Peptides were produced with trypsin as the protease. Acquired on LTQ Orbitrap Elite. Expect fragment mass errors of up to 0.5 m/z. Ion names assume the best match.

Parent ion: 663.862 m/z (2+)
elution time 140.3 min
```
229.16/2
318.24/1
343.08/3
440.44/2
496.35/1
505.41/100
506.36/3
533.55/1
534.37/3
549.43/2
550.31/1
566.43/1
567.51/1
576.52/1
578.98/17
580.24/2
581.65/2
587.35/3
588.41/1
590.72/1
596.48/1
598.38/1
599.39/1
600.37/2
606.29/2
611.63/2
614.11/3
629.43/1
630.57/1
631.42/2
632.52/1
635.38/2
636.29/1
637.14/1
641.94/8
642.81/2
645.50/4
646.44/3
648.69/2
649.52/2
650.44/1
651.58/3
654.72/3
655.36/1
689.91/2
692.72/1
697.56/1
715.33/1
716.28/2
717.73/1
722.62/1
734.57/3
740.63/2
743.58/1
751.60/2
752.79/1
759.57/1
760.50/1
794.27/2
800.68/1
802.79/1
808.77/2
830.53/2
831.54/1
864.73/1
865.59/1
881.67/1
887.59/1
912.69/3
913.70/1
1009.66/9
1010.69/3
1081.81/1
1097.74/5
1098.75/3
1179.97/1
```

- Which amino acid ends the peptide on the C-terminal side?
  Arginine, symbol R.

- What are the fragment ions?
  y3 = 343.08, y5 = 587.35, y6 = 716.28, y8 = 912.69, y9 = 1009.66, y9++ = 505.41, y10++ = 578.98, y11++ = 635.38, y5 isotope = 588.41, y8 isotope = 913.70, y9 isotope = 1010.69

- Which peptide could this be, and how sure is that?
  GLFPPVEFPAPR
Confidence: 99%